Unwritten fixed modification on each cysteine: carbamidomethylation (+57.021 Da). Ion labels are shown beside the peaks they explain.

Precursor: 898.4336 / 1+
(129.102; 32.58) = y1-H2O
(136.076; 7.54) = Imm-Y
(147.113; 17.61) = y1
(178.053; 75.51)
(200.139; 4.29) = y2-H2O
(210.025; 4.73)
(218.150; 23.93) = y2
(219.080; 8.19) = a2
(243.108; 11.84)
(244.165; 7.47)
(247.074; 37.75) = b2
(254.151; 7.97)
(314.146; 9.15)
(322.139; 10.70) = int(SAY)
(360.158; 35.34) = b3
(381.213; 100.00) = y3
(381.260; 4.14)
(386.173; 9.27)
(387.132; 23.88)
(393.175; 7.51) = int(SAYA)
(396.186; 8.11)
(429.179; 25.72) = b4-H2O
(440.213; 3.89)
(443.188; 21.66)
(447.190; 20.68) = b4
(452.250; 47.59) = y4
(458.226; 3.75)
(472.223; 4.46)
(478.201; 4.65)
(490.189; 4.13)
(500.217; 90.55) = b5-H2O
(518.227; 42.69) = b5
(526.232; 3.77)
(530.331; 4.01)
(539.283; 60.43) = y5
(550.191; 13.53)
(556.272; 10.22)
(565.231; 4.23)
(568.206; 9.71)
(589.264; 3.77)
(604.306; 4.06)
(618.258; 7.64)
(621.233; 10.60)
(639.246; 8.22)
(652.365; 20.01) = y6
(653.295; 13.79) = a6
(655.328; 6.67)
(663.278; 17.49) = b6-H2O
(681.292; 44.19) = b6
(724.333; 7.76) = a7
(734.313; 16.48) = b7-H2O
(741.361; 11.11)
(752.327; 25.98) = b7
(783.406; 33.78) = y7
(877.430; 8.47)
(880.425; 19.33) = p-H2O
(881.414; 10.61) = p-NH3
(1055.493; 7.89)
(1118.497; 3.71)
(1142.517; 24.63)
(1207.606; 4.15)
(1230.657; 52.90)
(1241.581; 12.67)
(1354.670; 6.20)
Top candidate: DMLSAYAK 0.99
PTMs: none
Chemical formula: C39H63N9O13S
Precursor error: -0.3 ppm
Matched intensity: 65%
Cleavages seen: 7 of 7
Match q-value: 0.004
From protein: Ribosomal protein L19 (NEMVEDRAFT_v1g248539, A7T1P0)
Location: 183-190
Residues the ladder does not order: none

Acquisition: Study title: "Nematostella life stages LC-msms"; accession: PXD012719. The biological material was derived from Nematostella vectensis. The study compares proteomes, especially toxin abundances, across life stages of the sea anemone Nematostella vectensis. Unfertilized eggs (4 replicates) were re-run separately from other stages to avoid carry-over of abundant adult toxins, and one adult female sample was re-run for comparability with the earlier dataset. The digest was prepared with trypsin. MS instrument: Q Exactive. Peaks come from MaxQuant's processed lists, in which most multiply charged fragments are given as 1+.